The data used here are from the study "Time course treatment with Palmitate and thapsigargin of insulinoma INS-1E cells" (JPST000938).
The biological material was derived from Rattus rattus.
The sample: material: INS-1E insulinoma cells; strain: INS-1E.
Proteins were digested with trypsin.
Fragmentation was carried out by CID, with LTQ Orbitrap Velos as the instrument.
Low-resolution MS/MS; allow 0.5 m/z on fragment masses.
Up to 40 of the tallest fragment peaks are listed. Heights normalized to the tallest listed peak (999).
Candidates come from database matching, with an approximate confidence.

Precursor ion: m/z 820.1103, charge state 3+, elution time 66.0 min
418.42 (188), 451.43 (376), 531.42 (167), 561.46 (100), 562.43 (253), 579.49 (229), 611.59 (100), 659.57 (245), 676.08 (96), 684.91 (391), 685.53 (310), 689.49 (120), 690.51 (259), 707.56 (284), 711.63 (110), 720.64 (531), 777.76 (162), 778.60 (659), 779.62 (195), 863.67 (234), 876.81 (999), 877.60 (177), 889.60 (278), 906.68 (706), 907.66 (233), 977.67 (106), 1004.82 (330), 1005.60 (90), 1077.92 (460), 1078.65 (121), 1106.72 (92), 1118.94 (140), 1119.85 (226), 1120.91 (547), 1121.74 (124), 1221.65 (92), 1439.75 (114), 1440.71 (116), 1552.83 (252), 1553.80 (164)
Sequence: (itraq8)-LLQGFNEDM(ox)AIQAQQK(itraq8) (prob. 99%)
Formula: C93[13C]14H176N28[15N]2O33S; Monoisotopic mass: 2457.3147 Da; Mass error: -2.3 ppm; Share of listed intensity explained: 77%; Bonds covered: 14 of 15; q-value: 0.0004; Order taken from the database: G4-F5
Explained peaks: b1 = 418.42, y1 = 451.43, b2 = 531.42, y2-H2O = 561.46, y2-NH3 = 562.43, y2 = 579.49, b8 2+ = 611.59, b3 = 659.57, b9-H2O 2+ = 676.08, b9 2+ = 684.91, y3-H2O = 689.49, y3-NH3 = 690.51, y3 = 707.56, b10-H2O 2+ = 711.63, b10 2+ = 720.64, y4 = 778.60, y4 isotope = 779.62, b5 = 863.67, b13 2+ = 876.81, y5-NH3 = 889.60, y5 = 906.68, y5 isotope = 907.66, b6 = 977.67, b15 2+ = 1004.82, b7 = 1106.72, b8 = 1221.65, b10 = 1439.75, b10 isotope = 1440.71, b11 = 1552.83, b11 isotope = 1553.80